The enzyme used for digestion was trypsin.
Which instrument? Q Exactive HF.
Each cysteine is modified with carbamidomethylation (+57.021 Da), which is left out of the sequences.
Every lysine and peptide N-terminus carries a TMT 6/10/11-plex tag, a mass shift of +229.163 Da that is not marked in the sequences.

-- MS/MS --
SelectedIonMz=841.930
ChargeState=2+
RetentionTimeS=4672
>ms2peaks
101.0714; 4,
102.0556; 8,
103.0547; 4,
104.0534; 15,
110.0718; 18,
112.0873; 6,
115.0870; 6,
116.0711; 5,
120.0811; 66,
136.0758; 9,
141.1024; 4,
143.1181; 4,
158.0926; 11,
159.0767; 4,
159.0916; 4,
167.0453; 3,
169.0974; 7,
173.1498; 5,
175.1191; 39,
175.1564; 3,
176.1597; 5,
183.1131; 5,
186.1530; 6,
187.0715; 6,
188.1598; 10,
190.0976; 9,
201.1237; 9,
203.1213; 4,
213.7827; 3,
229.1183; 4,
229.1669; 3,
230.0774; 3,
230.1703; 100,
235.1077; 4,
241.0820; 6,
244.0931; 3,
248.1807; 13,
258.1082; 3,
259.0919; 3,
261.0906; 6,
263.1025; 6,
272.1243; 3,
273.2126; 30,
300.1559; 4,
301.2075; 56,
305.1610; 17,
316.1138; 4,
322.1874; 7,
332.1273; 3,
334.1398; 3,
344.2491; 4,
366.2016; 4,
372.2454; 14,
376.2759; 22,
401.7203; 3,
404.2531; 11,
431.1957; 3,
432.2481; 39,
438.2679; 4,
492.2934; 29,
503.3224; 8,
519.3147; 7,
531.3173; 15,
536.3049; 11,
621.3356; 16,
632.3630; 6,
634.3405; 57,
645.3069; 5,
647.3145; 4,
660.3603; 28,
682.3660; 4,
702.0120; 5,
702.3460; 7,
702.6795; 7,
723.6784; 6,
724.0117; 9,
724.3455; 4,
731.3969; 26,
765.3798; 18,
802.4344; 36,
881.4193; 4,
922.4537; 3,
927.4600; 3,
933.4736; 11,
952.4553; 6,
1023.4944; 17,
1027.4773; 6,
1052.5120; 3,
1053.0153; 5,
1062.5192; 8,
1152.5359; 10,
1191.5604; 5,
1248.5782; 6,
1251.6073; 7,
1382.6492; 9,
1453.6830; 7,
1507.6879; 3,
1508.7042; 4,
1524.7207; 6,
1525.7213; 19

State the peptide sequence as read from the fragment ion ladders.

Precursor neutral mass is 1681.845 Da (m/z 841.930, charge state 2+).

Here is the y series, read from the C-terminus and starting from water plus a proton (19.018):
y1 175.1191: +156.1013 = R
y2 322.1874: +147.0683 = F
y4 492.2934: +170.1060 = a gap that may be A + V, or G + L/I (this step gives no order)
y5 621.3356: +129.0422 = E
y7 881.4193: +260.0837 = a gap that may be E + M (this step gives no order)
y8 952.4553: +71.0360 = A
y9 1023.4944: +71.0391 = A
y10 1152.5359: +129.0415 = E
y11 1251.6073: +99.0714 = V
y12 1382.6492: +131.0419 = M
Taking the last y ion from MH+ leaves 300.20 = A with the terminal +229.16

Beginning at a proton (1.007), read the b ions from the N-terminus:
b1 301.2075: +300.2002 = A with the terminal +229.16
b2 432.2481: +131.0406 = M
b3 531.3173: +99.0692 = V
b4 660.3603: +129.0430 = E
b5 731.3969: +71.0366 = A
b6 802.4344: +71.0375 = A
b7 933.4736: +131.0392 = M
b8 1062.5192: +129.0456 = E
b9 1191.5604: +129.0412 = E
b10 1248.5782: +57.0178 = G
Remaining mass between the last b ion and MH+ - H2O: 416.26 = a gap, not read here

The complement of y 322.1874 lies 113.09 from b 1248.5782: L/I

The peptide in the match is AMVEAAMEEGIFR, at 1681.837 Da by calculation. The masses do not tell L from I, so that choice is not read from the ladders.

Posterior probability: 99%
Matched peaks:
  102.0556 imm. E
  104.0534 imm. M
  112.0873 imm. R-NH3
  120.0811 imm. F
  158.0926 y1-NH3
  159.0767 internal EG-CO
  175.1191 y1
  187.0715 internal EG
  201.1237 internal VE-CO
  229.1183 internal VE
  230.1703 whole tag
  241.0820 internal EE-H2O
  259.0919 internal EE
  261.0906 internal ME
  272.1243 internal EAA
  273.2126 a1
  300.1559 internal VEA
  301.2075 b1
  305.1610 y2-NH3
  316.1138 internal EEG
  322.1874 y2
  332.1273 internal AME
  404.2531 a2
  431.1957 internal MVEA
  432.2481 b2
  492.2934 y4
  503.3224 a3
  531.3173 b3
  621.3356 y5
  632.3630 a4
  660.3603 b4
  731.3969 b5
  802.4344 b6
  881.4193 y7
  933.4736 b7
  952.4553 y8
  1023.4944 y9
  1062.5192 b8
  1152.5359 y10
  1191.5604 b9
  1248.5782 b10
  1251.6073 y11
  1382.6492 y12